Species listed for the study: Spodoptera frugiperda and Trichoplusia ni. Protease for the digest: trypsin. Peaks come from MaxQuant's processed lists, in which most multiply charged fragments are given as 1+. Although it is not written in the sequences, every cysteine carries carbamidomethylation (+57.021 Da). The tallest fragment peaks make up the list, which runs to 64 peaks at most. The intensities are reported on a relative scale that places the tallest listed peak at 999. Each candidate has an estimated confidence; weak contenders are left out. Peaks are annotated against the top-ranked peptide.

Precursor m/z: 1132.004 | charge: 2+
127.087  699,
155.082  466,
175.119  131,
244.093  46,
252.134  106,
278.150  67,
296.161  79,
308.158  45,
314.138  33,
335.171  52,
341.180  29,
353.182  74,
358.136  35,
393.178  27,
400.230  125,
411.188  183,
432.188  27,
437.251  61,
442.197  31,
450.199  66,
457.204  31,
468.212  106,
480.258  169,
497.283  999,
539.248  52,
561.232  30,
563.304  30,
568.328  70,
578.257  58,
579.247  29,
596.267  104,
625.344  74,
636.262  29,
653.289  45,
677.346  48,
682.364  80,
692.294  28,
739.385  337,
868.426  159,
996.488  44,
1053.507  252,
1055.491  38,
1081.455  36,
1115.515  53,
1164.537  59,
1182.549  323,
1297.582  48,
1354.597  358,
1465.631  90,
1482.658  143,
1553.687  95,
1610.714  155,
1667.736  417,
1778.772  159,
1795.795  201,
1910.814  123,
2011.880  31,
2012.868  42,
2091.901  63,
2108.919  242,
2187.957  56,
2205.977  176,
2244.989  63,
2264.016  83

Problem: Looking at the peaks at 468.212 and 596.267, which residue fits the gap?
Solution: The spacing comes out at 128.055. That corresponds to glutamine (Q), residue mass 128.059.

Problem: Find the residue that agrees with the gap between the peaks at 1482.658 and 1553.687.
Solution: The interval measures 71.029 and matches alanine (A), residue mass 71.037.

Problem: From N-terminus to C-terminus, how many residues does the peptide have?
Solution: Its length is 24 residues.

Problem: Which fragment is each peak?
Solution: 175.119: y1 +R | 400.230: y3 +PQ | 497.283: y4 +P | 625.344: y6 +GA | 682.364: y7 +G | 739.385: y8 +G | 868.426: y9 +E | 996.488: y10 +Q | 1053.507: y11 +G | 1182.549: y12 +E | 1297.582: y13 +D | 1354.597: y14 +G | 1482.658: y15 +Q | 1553.687: y16 +A | 1610.714: y17 +G | 1667.736: y18 +G | 1795.795: y19 +Q | 1910.814: y20 +N(deam) | 2011.880: y21 +T | 2108.919: y22 +P | 2205.977: y23 +P | 155.082: b2 +GP | 252.134: b3 +P | 353.182: b4 +T | 468.212: b5 +N(deam) | 596.267: b6 +Q | 653.289: b7 +G | 1081.455: b12 | 480.258: y4-NH3 | 1164.537: y12-H2O | 1465.631: y15-NH3 | 1778.772: y19-NH3 | 2091.901: y22-NH3 | 2187.957: y23-H2O | 335.171: b4-H2O | 450.199: b5-H2O | 578.257: b6-H2O | 579.247: b6-NH3 | 636.262: b7-NH3 | 692.294: b8-H2O | 127.087: a2 | 244.093: N(deam)Q internal | 278.150: PPT-H2O internal | 296.161: PPT internal | 358.136: N(deam)QGG internal | 411.188: PPTN(deam) internal | 442.197: PTN(deam)Q internal | 539.248: PPTN(deam)Q internal | 2012.868: y21 iso1

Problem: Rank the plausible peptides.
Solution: GPPTN(deam)QGGAQGDEGQEGGGAPPQR
How sure: high, 99%
Other candidates: n/a

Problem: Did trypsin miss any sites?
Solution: Zero missed sites.

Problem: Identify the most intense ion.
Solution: Peak at m/z 497.283, assigned y4: the last 4 residues (PPQR), charge 1+.

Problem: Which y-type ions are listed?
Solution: y1, y3, y4, y6, y7, y8, y9, y10, y11, y12, y13, y14, y15, y16, y17, y18, y19, y20, y21, y22 and y23.